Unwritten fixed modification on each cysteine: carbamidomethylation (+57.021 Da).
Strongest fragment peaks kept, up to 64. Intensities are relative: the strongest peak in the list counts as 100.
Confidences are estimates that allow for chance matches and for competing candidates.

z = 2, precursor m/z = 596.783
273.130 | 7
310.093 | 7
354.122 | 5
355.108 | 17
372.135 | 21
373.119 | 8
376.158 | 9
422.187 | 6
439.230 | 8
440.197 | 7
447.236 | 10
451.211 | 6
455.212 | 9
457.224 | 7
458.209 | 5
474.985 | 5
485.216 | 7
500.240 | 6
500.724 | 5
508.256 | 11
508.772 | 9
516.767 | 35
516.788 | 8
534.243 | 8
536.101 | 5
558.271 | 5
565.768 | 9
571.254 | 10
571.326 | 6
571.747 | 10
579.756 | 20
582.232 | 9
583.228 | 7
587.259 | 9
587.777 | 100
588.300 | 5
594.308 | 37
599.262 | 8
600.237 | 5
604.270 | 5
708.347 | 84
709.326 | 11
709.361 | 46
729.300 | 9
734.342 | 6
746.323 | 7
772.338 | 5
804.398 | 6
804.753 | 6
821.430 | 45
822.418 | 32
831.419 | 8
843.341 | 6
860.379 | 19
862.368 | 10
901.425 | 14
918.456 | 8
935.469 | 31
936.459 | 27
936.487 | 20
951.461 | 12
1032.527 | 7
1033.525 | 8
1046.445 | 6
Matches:
  CPNLNFNWK	99%
Formula: C54H77N15O14S; Intensity explained: 56%; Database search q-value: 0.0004; Observed mass: 1191.551 Da
Peak labels:
b3-H2O+ 354.122
b3-NH3+ 355.108
b3+ 372.135
internal-PNLN 439.230
y3+ 447.236
a4+ 457.224
b4+ 485.216
y8-NH3++ 508.256
y8++ 516.767
b5-NH3+ 582.232
precursor-H2O++ 587.777
y4+ 594.308
b5+ 599.262
y5+ 708.347
b6-NH3+ 729.300
b6+ 746.323
y6-NH3+ 804.398
y6+ 821.430
b7-NH3+ 843.341
b7+ 860.379
y7-NH3+ 918.456
y7+ 935.469
y8+ 1032.527
y8+ 13C 1033.525
b8+ 1046.445

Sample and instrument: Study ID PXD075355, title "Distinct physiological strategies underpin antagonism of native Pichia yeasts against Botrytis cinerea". The study's record names Pichia kudriavzevii and Pichia kluyveri. Recorded for this sample: material: cells from culture; treatment: mono-culture. Digestion enzyme: trypsin. MS used: timsTOF Pro.